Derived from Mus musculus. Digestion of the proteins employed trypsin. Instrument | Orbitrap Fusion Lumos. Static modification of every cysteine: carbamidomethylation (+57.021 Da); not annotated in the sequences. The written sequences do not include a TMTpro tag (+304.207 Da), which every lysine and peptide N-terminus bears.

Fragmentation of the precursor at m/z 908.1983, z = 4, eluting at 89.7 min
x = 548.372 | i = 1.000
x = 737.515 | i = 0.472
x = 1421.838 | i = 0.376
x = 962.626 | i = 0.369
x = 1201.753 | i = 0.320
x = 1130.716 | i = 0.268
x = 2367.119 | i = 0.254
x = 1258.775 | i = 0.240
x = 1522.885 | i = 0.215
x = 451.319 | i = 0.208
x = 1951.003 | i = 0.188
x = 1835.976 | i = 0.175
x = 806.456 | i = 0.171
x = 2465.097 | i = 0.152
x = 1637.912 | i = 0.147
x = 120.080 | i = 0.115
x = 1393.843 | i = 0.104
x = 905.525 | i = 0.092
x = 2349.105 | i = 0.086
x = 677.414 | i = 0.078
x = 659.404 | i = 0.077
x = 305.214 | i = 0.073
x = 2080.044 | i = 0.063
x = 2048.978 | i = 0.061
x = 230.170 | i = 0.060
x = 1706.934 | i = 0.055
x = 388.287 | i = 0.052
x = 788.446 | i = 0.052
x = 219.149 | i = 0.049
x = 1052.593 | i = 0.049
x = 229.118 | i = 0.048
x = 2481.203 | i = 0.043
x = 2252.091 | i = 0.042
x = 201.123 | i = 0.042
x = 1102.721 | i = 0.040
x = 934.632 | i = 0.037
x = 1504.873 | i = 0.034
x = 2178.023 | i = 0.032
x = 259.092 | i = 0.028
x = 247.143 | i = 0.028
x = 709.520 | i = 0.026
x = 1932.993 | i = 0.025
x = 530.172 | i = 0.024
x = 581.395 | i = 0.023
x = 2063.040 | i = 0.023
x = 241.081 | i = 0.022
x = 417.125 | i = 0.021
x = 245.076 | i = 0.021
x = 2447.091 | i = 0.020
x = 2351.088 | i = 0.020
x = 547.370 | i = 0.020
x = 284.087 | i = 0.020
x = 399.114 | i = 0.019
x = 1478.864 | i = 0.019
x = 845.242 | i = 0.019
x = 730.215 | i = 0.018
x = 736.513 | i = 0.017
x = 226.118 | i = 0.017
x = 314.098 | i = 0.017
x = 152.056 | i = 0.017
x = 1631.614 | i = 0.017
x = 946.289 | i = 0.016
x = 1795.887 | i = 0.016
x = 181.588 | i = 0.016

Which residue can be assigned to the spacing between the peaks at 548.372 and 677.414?
The observed gap, 129.042, agrees with the residue mass of glutamate (E), 129.043.

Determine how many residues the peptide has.
Length: 24 residues.

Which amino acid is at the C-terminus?
Lysine (K)

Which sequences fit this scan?
KPQPAAGYTDS[Phospho]EDEGDDLFVEEPK (confidence 0.99)

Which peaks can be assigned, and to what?
120.080 Imm-F; 201.123 int(DL-CO); 219.149 int(FV-CO); 226.118 int(PQ); 229.118 int(DL); 241.081 int(EE-H2O); 245.076 int(ED); 247.143 int(FV); 259.092 int(EE); 305.214 tag ion; 417.125 int(DEGD); 451.319 y1; 548.372 y2; 659.404 y3-H2O; 677.414 y3; 709.520 a1; 737.515 b1; 788.446 y4-H2O; 806.456 y4; 905.525 y5; 934.632 a3; 962.626 b3; 1052.593 y6; 1102.721 a5; 1130.716 b5; 1201.753 b6; 1258.775 b7; 1393.843 a8; 1421.838 b8; 1504.873 b9-H2O; 1522.885 b9; 1637.912 b10; 1706.934 b11-H3PO4; 1835.976 b12-H3PO4; 1951.003 b13-H3PO4; 2048.978 b13; 2080.044 b14-H3PO4; 2178.023 b14; 2252.091 b16-H3PO4; 2367.119 b17-H3PO4; 2447.091 b17-H2O; 2465.097 b17

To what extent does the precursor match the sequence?
Theoretical m/z = 908.1984, thus error = -0.1 ppm.